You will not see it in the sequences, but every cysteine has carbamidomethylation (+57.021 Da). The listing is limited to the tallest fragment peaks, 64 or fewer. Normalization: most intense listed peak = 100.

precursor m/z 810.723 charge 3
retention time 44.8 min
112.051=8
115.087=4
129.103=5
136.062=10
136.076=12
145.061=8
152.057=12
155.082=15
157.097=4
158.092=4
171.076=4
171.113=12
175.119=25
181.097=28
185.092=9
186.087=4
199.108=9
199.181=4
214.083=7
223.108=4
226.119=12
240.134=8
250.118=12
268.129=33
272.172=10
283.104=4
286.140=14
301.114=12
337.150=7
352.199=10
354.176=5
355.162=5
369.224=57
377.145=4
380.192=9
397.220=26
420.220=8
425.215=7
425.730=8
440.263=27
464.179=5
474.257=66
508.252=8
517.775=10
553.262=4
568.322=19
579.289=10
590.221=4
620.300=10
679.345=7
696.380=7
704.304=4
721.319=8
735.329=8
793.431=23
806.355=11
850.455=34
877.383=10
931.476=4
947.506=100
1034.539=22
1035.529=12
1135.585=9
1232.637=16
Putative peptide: SGSSYGSISSPTSPTSPGPQQAPPR [99%]
Modifications: none | Calculated mass: 2429.1459 Da | From protein: Natural resistance-associated macrophage protein 1 (SLC11A1, P49279) | Position in protein: 11-35 | Taxon: Homo sapiens
Peaks accounted for:
112.051=8 "unknown"
115.087=4 "unknown"
129.103=5 "unknown"
136.062=10 "unknown"
136.076=12 "Y immonium"
145.061=8 "b2"
152.057=12 "unknown"
155.082=15 "PG internal"
157.097=4 "SP-CO internal"
158.092=4 "y1-NH3"
171.076=4 "unknown"
171.113=12 "PT-CO internal"
175.119=25 "y1"
181.097=28 "PT-H2O internal"
185.092=9 "SP internal"
186.087=4 "unknown"
199.108=9 "PT internal"
199.181=4 "unknown"
214.083=7 "b3-H2O"
223.108=4 "unknown"
226.119=12 "PQ internal"
240.134=8 "unknown"
250.118=12 "unknown"
268.129=33 "SPT-H2O internal"
272.172=10 "y2"
283.104=4 "unknown"
286.140=14 "SPT internal"
301.114=12 "b4-H2O"
337.150=7 "unknown"
352.199=10 "y3-NH3"
354.176=5 "PQQ internal"
355.162=5 "unknown"
369.224=57 "y3"
377.145=4 "unknown"
380.192=9 "PGPQ internal"
397.220=26 "y7++"
420.220=8 "unknown"
425.215=7 "PQQA internal"
425.730=8 "y8++"
440.263=27 "y4"
464.179=5 "b5-H2O"
474.257=66 "y9++"
508.252=8 "PGPQQ internal"
517.775=10 "y10++"
553.262=4 "unknown"
568.322=19 "y5"
579.289=10 "PGPQQA internal"
590.221=4 "unknown"
620.300=10 "unknown"
679.345=7 "unknown"
696.380=7 "y6"
704.304=4 "unknown"
721.319=8 "b8-H2O"
735.329=8 "unknown"
793.431=23 "y7"
806.355=11 "unknown"
850.455=34 "y8"
877.383=10 "unknown"
931.476=4 "unknown"
947.506=100 "y9"
1034.539=22 "y10"
1035.529=12 "unknown"
1135.585=9 "y11"
1232.637=16 "y12"

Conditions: Derived from Homo sapiens. HEPES/NP-40 lysis, reduction, alkylation, in-solution trypsin digestion, C18 desalting, SCX fractionation, Fe-IMAC phosphopeptide enrichment; EASY-nLC C18 nano-LC on a Q Exactive, positive-mode DDA top-10 HCD, 110 min gradient. Recorded for this sample: material: primary macrophages; treatment: uninfected; time: 6 h; extract: phosphopeptide enrichment (iron affinity); method: Q Exactive positive DDA top10 HCD, 110 min gradient. Which fragmentation method? HCD.